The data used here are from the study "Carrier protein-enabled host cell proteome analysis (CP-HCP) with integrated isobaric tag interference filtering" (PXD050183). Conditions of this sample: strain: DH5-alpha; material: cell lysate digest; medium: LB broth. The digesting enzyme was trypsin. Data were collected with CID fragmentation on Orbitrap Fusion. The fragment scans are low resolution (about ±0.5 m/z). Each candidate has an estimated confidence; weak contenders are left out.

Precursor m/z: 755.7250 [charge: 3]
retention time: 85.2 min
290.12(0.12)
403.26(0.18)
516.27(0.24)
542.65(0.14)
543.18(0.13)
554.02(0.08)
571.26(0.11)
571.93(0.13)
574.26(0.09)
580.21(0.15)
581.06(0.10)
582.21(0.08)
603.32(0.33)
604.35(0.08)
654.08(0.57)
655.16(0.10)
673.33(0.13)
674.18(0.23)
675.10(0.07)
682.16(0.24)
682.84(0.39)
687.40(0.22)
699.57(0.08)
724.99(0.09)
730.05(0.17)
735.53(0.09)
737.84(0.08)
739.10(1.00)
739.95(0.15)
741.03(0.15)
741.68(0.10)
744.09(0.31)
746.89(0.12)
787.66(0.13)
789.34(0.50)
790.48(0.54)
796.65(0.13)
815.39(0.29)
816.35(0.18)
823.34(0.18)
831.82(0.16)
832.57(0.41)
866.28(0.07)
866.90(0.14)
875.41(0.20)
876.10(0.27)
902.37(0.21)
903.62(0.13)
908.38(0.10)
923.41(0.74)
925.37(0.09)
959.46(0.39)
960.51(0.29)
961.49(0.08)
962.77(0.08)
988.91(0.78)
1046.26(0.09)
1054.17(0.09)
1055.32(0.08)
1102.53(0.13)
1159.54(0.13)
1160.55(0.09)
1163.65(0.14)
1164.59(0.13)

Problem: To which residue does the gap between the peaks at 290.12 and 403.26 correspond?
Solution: A residue mass of 113.08, that of leucine or isoleucine (L/I), matches the observed gap of 113.14.

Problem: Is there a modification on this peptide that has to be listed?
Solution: Yes: a TMT 6/10/11-plex tag on the N-terminus.

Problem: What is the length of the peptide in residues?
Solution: 20 residues long.

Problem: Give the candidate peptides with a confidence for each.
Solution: [+229.1629]-SGEALQGTEGFGIDASILDR
Reliability: almost certain
Also possible: -

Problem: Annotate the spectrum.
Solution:
- y2+, 290.12
- y3+, 403.26
- y4+, 516.27
- y10++, 554.02
- b10-H2O++, 571.26
- b4+, 574.26
- b10++, 580.21
- y5+, 603.32
- y5+ M+1, 604.35
- b11++, 654.08
- b12-H2O++, 673.33
- y6+, 674.18
- y6+ M+1, 675.10
- b12++, 682.84
- b5+, 687.40
- b13-H2O++, 730.05
- b13++, 739.10
- y7+, 789.34
- b14++, 796.65
- b6+, 815.39
- b6+ M+1, 816.35
- b15++, 831.82
- b16-H2O++, 866.28
- b16++, 875.41
- y8+, 902.37
- y9+, 959.46
- y9+ M+1, 960.51
- b18++, 988.91
- b19++, 1046.26
- b9+, 1102.53
- b10+, 1159.54
- b10+ M+1, 1160.55
- y11+, 1163.65
- y11+ M+1, 1164.59

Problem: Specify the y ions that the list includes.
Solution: y2, y3, y4, y5, y6, y7, y8, y9, y10 and y11.

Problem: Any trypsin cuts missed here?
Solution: Zero.

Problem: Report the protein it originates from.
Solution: Uridylate kinase (pyrH, P0A7F1), residues 17 to 36.